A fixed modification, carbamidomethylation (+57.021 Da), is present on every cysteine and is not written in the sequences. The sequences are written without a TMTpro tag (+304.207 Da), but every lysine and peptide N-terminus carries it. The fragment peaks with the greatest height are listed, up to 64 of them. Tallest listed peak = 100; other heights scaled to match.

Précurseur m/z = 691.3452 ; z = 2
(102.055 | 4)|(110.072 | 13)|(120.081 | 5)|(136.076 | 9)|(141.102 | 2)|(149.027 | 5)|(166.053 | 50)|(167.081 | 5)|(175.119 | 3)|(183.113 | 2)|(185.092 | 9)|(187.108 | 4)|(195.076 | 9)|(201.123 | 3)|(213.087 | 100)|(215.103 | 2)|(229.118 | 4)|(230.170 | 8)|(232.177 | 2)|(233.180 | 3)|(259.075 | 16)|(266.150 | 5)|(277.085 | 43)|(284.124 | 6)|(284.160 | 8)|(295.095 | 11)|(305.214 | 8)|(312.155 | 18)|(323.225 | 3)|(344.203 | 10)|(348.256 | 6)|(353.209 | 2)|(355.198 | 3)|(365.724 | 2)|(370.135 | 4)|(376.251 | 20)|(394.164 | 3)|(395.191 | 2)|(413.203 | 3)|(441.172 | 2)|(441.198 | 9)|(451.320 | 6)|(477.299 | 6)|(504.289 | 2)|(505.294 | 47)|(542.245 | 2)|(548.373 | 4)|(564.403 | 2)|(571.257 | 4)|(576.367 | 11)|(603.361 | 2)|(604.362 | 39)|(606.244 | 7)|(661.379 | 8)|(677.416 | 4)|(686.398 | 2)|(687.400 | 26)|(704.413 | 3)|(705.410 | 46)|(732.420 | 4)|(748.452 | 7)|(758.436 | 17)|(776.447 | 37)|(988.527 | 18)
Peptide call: AEVTAPDVEM[Oxidation] (99%)
Error: -0.6 ppm
Explained intensity: 78%
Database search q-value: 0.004
Taxon: Homo sapiens
Precursor neutral mass: 1380.676 Da
Cleavage: one end was not made by the enzyme
Stretches of unproven order: P6-D7
Labelled peaks:
- imm(E), 102.055
- y1, 166.053
- VT-H2O internal, 183.113
- PD-CO internal, 185.092
- DV-CO internal, 187.108
- VT internal, 201.123
- PD internal, 213.087
- DV internal, 215.103
- EV internal, 229.118
- y2-H2O, 277.085
- APD internal, 284.124
- y2, 295.095
- tag ion, 305.214
- PDV internal, 312.155
- a1, 348.256
- b1, 376.251
- y3, 394.164
- PDVE internal, 441.198
- a2, 477.299
- b2, 505.294
- y5-CH4SO, 542.245
- a3, 576.367
- b3, 604.362
- y5, 606.244
- a4, 677.416
- b4-H2O, 687.400
- b4, 705.410
- a5, 748.452
- b5-H2O, 758.436
- b5, 776.447
- b7, 988.527

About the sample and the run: Sample: Homo sapiens. The proteins were cleaved with trypsin. Spectra from Q Exactive, fragmentation method HCD.